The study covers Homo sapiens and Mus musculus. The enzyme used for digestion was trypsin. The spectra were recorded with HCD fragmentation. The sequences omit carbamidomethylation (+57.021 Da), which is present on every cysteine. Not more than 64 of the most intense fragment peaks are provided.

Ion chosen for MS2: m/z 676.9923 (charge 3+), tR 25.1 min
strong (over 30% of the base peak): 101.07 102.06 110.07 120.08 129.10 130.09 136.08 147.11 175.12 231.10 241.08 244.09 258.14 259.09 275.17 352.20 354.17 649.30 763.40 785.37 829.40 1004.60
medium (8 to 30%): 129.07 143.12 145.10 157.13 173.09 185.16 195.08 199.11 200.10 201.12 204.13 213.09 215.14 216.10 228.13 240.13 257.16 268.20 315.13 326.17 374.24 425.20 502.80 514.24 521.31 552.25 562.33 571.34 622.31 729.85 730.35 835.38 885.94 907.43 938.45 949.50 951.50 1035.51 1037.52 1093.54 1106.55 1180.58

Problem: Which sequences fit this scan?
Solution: EELAQSQHAQEQEFVQK 0.99

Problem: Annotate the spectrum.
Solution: immonium Q = 101.07, a1 = 102.06, immonium H = 110.07, immonium F = 120.08, y1-H2O = 129.10, y1-NH3 = 130.09, y1 = 147.11, int AQ = 200.10, int QS = 216.10, int VQ = 228.13, a2 = 231.10, b2-H2O = 241.08, y2-H2O = 257.16, y2-NH3 = 258.14, b2 = 259.09, y2 = 275.17, b3-H2O = 354.17, y3 = 374.24, b4-H2O = 425.20, y4 = 521.31, y10++ = 622.31, y12++ = 729.85, y12++ isotope = 730.35, y13-NH3++ = 785.37, y14++ = 829.40, y15++ = 885.94, y8 = 1035.51, y9 = 1106.55

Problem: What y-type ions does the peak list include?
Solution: y1, y2, y3, y4, y8, y9, y10, y12, y14 and y15.

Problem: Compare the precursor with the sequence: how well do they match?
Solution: Compared with the calculated m/z (676.9922), the error amounts to +0.1 ppm.

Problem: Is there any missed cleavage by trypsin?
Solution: Count: 0.